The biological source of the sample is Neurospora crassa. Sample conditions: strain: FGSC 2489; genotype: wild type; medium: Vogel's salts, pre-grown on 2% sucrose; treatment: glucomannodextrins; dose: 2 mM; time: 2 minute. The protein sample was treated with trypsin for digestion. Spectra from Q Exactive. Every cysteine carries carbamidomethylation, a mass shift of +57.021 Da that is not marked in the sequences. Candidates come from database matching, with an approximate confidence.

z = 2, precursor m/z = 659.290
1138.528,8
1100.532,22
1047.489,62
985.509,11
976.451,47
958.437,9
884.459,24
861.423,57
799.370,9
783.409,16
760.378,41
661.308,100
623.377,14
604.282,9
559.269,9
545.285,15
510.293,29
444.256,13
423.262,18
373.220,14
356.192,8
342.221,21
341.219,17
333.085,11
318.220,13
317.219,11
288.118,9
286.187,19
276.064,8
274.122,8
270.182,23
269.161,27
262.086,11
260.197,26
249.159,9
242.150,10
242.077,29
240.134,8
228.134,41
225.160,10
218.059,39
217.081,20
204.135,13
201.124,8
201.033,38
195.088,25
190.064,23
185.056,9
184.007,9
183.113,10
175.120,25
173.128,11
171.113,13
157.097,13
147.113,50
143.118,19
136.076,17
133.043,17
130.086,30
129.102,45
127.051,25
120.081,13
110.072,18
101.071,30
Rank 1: GCDTTCLSYIK - 99%
Molecular formula: C54H88N14O20S2; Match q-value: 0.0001; Organism: Neurospora crassa; Measured neutral mass: 1316.565 Da
Ions assigned:
1138.528,8 [?]
1100.532,22 [y9]
1047.489,62 [?]
985.509,11 [y8]
976.451,47 [?]
958.437,9 [?]
884.459,24 [y7]
861.423,57 [?]
799.370,9 [?]
783.409,16 [y6]
760.378,41 [?]
661.308,100 [?]
623.377,14 [y5]
604.282,9 [?]
559.269,9 [?]
545.285,15 [?]
510.293,29 [y4]
444.256,13 [?]
423.262,18 [y3]
373.220,14 [?]
356.192,8 [?]
342.221,21 [?]
341.219,17 [?]
333.085,11 [b3]
318.220,13 [?]
317.219,11 [?]
288.118,9 [?]
286.187,19 [?]
276.064,8 [?]
274.122,8 [?]
270.182,23 [?]
269.161,27 [?]
262.086,11 [?]
260.197,26 [y2]
249.159,9 [?]
242.150,10 [?]
242.077,29 [?]
240.134,8 [?]
228.134,41 [?]
225.160,10 [?]
218.059,39 [b2]
217.081,20 [?]
204.135,13 [?]
201.124,8 [?]
201.033,38 [?]
195.088,25 [?]
190.064,23 [a2]
185.056,9 [?]
184.007,9 [?]
183.113,10 [?]
175.120,25 [?]
173.128,11 [?]
171.113,13 [?]
157.097,13 [?]
147.113,50 [y1]
143.118,19 [?]
136.076,17 [imm Y]
133.043,17 [imm C(cam)]
130.086,30 [y1-17]
129.102,45 [y1-18]
127.051,25 [?]
120.081,13 [?]
110.072,18 [?]
101.071,30 [?]